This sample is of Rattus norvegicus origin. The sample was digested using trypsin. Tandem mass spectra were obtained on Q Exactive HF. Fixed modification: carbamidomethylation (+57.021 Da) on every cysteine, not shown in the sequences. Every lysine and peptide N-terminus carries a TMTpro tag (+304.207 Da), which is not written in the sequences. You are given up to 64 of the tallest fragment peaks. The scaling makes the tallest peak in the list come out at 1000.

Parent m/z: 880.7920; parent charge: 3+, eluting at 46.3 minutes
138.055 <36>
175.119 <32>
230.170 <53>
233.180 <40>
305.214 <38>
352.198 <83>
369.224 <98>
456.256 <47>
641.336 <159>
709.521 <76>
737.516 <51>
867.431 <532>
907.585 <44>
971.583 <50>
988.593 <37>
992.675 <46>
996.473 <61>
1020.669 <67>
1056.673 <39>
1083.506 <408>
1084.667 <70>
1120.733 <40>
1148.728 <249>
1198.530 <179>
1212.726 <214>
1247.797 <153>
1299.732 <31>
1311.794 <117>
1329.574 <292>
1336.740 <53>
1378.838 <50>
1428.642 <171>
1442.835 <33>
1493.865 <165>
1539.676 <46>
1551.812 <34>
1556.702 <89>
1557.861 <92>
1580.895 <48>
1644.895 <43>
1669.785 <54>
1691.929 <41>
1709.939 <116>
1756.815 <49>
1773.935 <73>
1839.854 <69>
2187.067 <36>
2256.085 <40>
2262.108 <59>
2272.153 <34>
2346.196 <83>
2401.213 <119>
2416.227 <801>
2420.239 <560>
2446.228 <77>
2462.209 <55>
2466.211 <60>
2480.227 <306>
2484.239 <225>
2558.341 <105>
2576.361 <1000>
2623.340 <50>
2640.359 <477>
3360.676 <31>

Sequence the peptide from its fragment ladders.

The neutral mass is 2639.354 Da for the 3+ precursor at m/z 880.7920.

y series, C-terminal residue first, counted from water plus a proton (19.018):
y1 175.119: +156.101 = R
y3 369.224: +194.105 = a gap consistent with P + P
y4 456.256: +87.032 = S
y6 641.336: +185.080 = a gap, perhaps A + N, or G + Q
y8 867.431: +226.095 = a gap, perhaps E + P
y9 996.473: +129.042 = E
y10 1083.506: +87.033 = S
y11 1198.530: +115.024 = D
y12 1329.574: +131.044 = M
y13 1428.642: +99.068 = V
y14 1556.702: +128.060 = Q
y15 1669.785: +113.083 = L/I
y16 1756.815: +87.030 = S
Gap between the last y ion and the whole peptide (MH+): 883.55 = a gap, perhaps K(+304.21) + M(+15.99), after taking off the terminal +304.21

b ions: N-terminus first, starting mass one proton (1.007):
b1 737.516: +736.509 = K(+304.21) with the terminal +304.21
b3 971.583: +234.067 = a gap, perhaps M(+15.99) + S
b4 1084.667: +113.084 = L/I
b5 1212.726: +128.059 = Q
b6 1311.794: +99.068 = V
b7 1442.835: +131.041 = M
b8 1557.861: +115.026 = D
b9 1644.895: +87.034 = S
b10 1773.935: +129.040 = E
b 2272.153: +498.218 = residues not identified by this step
Gap between the last b ion and the whole peptide (MH+, less water): 350.20 = residues not identified by this step

Joining the ladders at b 737.516 and y 1756.815: 147.04 = M(+15.99)

These steps get as far as KM(ox)SLQVMDSE{226.095}{185.080}S{194.105}R, leaving the gaps open. Read L as L or I.

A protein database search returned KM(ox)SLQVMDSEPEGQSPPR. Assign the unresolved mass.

226.095: PE, 226.095 by calculation
185.080: GQ, 185.080 by calculation
194.105: PP, 194.106 by calculation
Its calculated mass is 2639.354 Da, and the precursor gives 2639.354.

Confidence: confident
Identified fragments: {"y1": 175.12, "y3": 369.22, "y4": 456.26, "y6": 641.34, "y8": 867.43, "y9": 996.47, "y10": 1083.51, "y11": 1198.53, "y12": 1329.57, "y13": 1428.64, "y14": 1556.70, "y15": 1669.79, "y16": 1756.82, "b1": 737.52, "b3": 971.58, "b4": 1084.67, "b5": 1212.73, "b6": 1311.79, "b7": 1442.84, "b8": 1557.86, "b9": 1644.90, "b10": 1773.94, "b15": 2272.15, "y3-NH3": 352.20, "y14-NH3": 1539.68, "y17-CH4SO": 1839.85, "b3-CH4SO": 907.59, "b4-CH4SO": 1020.67, "b5-CH4SO": 1148.73, "b6-CH4SO": 1247.80, "b7-CH4SO": 1378.84, "b8-CH4SO": 1493.87, "b9-CH4SO": 1580.90, "b10-CH4SO": 1709.94, "a1": 709.52, "a4": 1056.67, "p": 2640.36, "whole tag": 305.21}